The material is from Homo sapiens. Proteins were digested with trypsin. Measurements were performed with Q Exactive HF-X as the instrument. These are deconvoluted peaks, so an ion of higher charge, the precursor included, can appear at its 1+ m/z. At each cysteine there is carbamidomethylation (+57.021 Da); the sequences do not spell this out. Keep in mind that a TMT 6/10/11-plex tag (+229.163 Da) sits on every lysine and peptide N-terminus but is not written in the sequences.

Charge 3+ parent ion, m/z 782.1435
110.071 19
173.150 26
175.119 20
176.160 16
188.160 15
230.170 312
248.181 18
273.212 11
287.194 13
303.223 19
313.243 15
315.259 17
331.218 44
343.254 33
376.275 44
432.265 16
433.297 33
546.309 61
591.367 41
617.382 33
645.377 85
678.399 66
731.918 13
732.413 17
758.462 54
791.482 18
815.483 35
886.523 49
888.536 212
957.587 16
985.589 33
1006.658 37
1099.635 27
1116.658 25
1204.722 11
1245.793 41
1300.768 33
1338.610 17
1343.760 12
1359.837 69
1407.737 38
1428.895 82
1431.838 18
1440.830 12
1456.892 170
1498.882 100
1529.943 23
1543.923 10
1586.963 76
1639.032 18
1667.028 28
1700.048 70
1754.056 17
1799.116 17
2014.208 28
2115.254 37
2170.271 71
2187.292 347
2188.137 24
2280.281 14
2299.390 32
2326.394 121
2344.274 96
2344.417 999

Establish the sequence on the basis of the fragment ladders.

Charge 3+ and m/z 782.1435 put the neutral mass of the precursor at 2343.409 Da.

y-ion ladder, read starting at the C-terminus, from H2O plus a proton (19.018):
y1 376.275: +357.257 = K(+229.16)
y2 433.297: +57.022 = G
y4 591.367: +158.070 = tentatively A + S, or G + T, order unknown
y5 678.399: +87.032 = S
y6 791.482: +113.083 = L/I
y7 888.536: +97.054 = P
y8 1245.793: +357.257 = K(+229.16)
y9 1359.837: +114.044 = N
y11 1529.943: +170.106 = tentatively A + V, or G + L/I, order unknown
y12 1586.963: +57.020 = G
y13 1700.048: +113.085 = L/I
y14 1799.116: +99.068 = V
y16 2014.208: +215.092 = tentatively N + T, or Q + S, order unknown
Taking the last y ion from MH+ leaves 330.21 = T with the terminal +229.16

b-ion series, N-terminus onward, starting at 1.007 (a proton):
b1 331.218: +330.211 = T with the terminal +229.16
b2 432.265: +101.047 = T
b3 546.309: +114.044 = N
b4 645.377: +99.068 = V
b5 758.462: +113.085 = L/I
b6 815.483: +57.021 = G
b7 886.523: +71.040 = A
b8 985.589: +99.066 = V
b9 1099.635: +114.046 = N
b10 1456.892: +357.257 = K(+229.16)
b12 1667.028: +210.136 = tentatively L/I + P, order unknown
b13 1754.056: +87.028 = S

These singly charged ions give only part of the sequence: TTNVLGAVNKPLS<gap 158.070>GK. Each L may be isoleucine.

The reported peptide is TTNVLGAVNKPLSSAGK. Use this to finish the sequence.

158.070 = SA (calculated 158.069)
Peptide mass: 2343.409 Da (calculated).

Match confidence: 99%
Peak labels: 230.170 whole tag, 303.223 a1+, 331.218 b1+, 376.275 y1+, 432.265 b2+, 433.297 y2+, 546.309 b3+, 591.367 y4+, 617.382 a4+, 645.377 b4+, 678.399 y5+, 758.462 b5+, 791.482 y6+, 815.483 b6+, 886.523 b7+, 888.536 y7+, 957.587 a8+, 985.589 b8+, 1099.635 b9+, 1245.793 y8+, 1359.837 y9+, 1428.895 a10+, 1456.892 b10+, 1529.943 y11+, 1586.963 y12+, 1639.032 a12+, 1667.028 b12+, 1700.048 y13+, 1754.056 b13+, 1799.116 y14+, 2014.208 y16+, 2344.417 precursor+